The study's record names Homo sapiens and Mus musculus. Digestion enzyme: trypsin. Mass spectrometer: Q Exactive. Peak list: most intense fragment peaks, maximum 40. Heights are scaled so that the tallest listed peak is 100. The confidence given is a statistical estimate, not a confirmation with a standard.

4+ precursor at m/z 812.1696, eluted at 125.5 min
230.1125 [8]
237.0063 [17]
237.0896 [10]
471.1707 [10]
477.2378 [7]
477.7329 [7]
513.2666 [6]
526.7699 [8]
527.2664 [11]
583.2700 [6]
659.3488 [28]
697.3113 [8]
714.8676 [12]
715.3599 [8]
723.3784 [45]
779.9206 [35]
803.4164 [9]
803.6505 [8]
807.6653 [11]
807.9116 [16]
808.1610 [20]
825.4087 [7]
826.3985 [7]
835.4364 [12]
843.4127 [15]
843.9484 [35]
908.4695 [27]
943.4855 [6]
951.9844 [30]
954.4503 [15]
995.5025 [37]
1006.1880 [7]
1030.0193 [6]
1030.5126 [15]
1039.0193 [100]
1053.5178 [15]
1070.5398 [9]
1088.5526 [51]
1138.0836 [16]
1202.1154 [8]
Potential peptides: {"QTEELNKQVVSSSEQLQSCQAEIIELRR": 0.90}
Chemical formula: C134H229N41O50S
Error: +4.2 ppm
Matched intensity: 91%
Precursor neutral mass: 3244.649 Da
Order taken from the database: Q1-T2, E3-K7, S18-R28
Peak assignments:
  230.1125 b2
  471.1707 b4-NH3
  477.2378 b8-H2O^2+
  477.7329 b8-NH3^2+
  526.7699 b9-H2O^2+
  527.2664 b9-NH3^2+
  583.2700 b5-H2O
  659.3488 y11^2+
  697.3113 b6-H2O
  714.8676 y12-NH3^2+
  723.3784 y12^2+
  779.9206 y13^2+
  807.6653 parent-H2O^4+
  807.9116 parent-NH3^4+
  808.1610 parent-NH3^4+ M+1
  825.4087 b7-H2O
  826.3985 b7-NH3
  835.4364 y14-NH3^2+
  843.4127 b7
  843.9484 y14^2+
  908.4695 y15^2+
  951.9844 y16^2+
  954.4503 b8-NH3
  995.5025 y17^2+
  1006.1880 y26^3+
  1030.0193 y18-H2O^2+
  1030.5126 y18-NH3^2+
  1039.0193 y18^2+
  1053.5178 b9-NH3
  1070.5398 b9
  1088.5526 y19^2+
  1138.0836 y20^2+
  1202.1154 y21^2+